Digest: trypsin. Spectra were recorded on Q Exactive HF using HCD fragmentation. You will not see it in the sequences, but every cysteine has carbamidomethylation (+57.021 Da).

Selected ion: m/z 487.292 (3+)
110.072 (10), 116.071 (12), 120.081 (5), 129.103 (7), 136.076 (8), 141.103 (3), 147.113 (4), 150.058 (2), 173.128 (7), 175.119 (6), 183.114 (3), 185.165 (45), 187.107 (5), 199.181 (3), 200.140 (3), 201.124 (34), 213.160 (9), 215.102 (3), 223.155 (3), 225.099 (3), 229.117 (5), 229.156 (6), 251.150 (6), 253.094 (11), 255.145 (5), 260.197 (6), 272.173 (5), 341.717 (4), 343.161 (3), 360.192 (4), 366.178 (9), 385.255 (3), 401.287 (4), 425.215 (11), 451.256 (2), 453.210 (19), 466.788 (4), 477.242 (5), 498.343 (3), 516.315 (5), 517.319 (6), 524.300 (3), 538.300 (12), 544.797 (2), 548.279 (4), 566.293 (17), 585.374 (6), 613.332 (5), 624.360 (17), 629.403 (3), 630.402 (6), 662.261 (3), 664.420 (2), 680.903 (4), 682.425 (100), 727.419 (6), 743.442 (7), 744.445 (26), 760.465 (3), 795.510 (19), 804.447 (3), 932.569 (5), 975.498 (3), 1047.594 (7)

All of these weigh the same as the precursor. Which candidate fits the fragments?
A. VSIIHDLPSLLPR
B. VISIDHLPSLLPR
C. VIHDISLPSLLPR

Choice B, VISIDHLPSLLPR. Matches (b and y ions) = 12 for A, 15 for B and 11 for C.

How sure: very high, 99%
Ions assigned: y(6) (682.425), a(2) (185.165), internal IS (201.124), internal SIDH (453.210), y(7) (795.510), y(11)++ (624.360), internal DH (253.094), imm H (110.072), b(2) (213.160), internal IDH (366.178), internal IS-CO (173.128), y(9) (1047.594), y(5) (585.374), internal HL (251.150), y(1) (175.119), y(2) (272.173), internal ID (229.117), y(8) (932.569), y(2)-NH3 (255.145), y(8)++ (466.788), y(12)++ (680.903), y(6)++ (341.717), internal DH-CO (225.099), y(9)++ (524.300), internal HL-CO (223.155), y(3) (385.255), y(4) (498.343), internal IS-H2O (183.114), y(6)-H2O (664.420)